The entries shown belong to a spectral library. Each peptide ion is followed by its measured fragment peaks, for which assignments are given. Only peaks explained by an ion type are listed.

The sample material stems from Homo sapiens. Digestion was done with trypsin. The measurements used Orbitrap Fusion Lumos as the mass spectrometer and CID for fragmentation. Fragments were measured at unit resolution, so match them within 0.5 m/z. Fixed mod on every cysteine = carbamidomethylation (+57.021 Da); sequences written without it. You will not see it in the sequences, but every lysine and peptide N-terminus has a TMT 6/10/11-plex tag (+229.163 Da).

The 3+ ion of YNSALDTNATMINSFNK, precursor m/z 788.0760
376.3 31 "y1"
490.3 75 "y2"
491.3 26 "y2 iso1"
590.6 36 "b9++"
637.4 38 "y3"
665.3 11 "b4"
697.7 100 "b11-H2O++"
706.3 12 "b11++"
724.5 28 "y4"
763.3 77 "b12++"
778.5 14 "b5"
821.6 32 "y5-NH3"
822.5 16 "y5-NH3 iso1"
838.5 47 "y5"
863.7 53 "b14++"
893.5 13 "b6"
928.9 79 "y15++"
933.6 15 "y6-H2O"
951.6 29 "y6"
952.6 15 "y6 iso1"
Confidence: confident

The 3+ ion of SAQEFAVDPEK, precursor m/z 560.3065
301.7 64 "y3++"
359.3 23 "y1-NH3 or y4++"
376.3 44 "y1"
396.8 7 "b5++"
408.7 7 "y5++"
432.3 75 "b6++"
481.9 100 "b7++"
505.4 11 "y2"
516.5 4 "b3"
539.4 22 "b8++"
588.0 11 "b9++"
602.5 78 "y3"
603.5 4 "y3 iso1"
645.4 5 "b4"
652.4 8 "b10++"
717.4 33 "y4"
718.4 2 "y4 iso1"
792.5 8 "b5"
816.5 4 "y5"
863.5 18 "b6"
864.5 2 "b6 iso1"
962.5 12 "b7"
1077.6 26 "b8"
1078.6 5 "b8 iso1"
Confidence: confident